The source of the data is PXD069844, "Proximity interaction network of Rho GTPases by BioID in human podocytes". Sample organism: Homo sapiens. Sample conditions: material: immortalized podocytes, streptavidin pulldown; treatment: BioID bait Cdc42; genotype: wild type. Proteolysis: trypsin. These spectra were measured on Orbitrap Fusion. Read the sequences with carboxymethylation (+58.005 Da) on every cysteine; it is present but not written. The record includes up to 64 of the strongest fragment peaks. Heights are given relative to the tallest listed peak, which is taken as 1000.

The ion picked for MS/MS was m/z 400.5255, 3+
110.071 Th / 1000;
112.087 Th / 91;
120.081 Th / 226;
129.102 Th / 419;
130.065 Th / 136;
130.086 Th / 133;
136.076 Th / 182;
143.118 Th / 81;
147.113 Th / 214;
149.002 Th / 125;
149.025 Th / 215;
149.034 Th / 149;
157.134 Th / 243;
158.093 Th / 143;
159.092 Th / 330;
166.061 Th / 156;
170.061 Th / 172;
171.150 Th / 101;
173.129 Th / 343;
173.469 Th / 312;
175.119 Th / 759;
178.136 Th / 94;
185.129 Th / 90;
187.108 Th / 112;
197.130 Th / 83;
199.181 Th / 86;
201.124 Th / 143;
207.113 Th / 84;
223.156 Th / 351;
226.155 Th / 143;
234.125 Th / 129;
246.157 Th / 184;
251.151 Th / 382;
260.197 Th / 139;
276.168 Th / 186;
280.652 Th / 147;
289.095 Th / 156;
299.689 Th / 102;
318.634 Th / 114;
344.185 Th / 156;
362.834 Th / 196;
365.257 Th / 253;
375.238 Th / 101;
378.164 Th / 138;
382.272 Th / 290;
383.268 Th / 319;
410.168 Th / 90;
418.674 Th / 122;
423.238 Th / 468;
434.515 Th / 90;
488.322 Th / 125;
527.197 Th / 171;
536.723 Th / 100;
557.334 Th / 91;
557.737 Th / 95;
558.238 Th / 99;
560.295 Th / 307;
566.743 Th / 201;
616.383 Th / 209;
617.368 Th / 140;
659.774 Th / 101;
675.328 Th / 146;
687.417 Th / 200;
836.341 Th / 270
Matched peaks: 175.119 [y1] | 276.168 [y2] | 423.238 [y3] | 560.295 [y4] | 280.652 [y4²⁺] | 675.328 [y5] | 836.341 [y6] | 418.674 [y6²⁺] | 362.834 [y8³⁺] | 251.151 [b2] | 158.093 [y1-NH3] | 223.156 [a2] | 527.197 [internal-HICD] | 110.071 [immonium H] | 112.087 [immonium R-NH3] | 120.081 [immonium F]
Sequences that fit: {"LHICDHFTR": "99%"}
Modified residues: only the fixed ones | Mass error: -0.5 ppm | Cleavages seen: 8 of 8 | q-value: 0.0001 | Protein match: Zinc finger CCCH-type antiviral protein 1 (ZC3HAV1, Q7Z2W4) | Observed mass: 1198.555 Da